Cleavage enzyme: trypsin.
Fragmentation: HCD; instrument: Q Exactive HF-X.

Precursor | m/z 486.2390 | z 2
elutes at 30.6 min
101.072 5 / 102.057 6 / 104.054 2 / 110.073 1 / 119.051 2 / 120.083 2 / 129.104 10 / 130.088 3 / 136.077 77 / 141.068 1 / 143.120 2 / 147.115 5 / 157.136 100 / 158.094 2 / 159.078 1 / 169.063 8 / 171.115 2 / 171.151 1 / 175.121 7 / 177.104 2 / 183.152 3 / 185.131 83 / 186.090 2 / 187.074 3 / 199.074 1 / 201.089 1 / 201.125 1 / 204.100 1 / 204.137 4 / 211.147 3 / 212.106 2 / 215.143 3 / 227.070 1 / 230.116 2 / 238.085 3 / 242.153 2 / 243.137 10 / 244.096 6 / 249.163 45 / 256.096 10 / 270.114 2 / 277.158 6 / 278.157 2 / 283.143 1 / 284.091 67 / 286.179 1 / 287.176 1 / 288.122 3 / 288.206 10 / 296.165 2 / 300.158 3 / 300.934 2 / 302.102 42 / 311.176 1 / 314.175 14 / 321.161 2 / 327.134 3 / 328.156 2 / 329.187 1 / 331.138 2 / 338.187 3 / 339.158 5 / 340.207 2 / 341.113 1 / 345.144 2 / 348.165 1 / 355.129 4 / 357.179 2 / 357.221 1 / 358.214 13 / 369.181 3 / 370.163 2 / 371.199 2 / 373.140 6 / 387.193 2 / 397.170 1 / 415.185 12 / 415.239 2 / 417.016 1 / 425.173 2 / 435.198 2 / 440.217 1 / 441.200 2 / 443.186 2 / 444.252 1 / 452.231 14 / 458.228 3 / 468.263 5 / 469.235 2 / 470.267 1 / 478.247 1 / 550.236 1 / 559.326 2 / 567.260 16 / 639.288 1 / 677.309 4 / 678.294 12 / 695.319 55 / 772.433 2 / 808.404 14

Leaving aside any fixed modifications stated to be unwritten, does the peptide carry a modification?
None to report.

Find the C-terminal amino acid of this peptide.
The residue is arginine (R).

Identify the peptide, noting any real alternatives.
YLQDNYR 99%

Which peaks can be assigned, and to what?
ion	m/z
Q immonium	101.072
Y immonium	136.077
y1-NH3	158.094
y1	175.121
a2	249.163
b2	277.158
y2-NH3	321.161
y2	338.187
y5-H2O(2+)	339.158
y5(2+)	348.165
int LQD	357.179
y3	452.231
y4-NH3	550.236
y4	567.260
y5-H2O	677.309
y5-NH3	678.294
y5	695.319
y6	808.404

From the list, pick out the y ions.
y1, y2, y3, y4, y5 and y6.

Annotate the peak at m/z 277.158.
The ion b2 accounts for m/z 277.158: the first 2 residues (YL), charge 1+.

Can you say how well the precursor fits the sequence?
The mass error is +13.0 ppm, as the calculated m/z is 486.2327.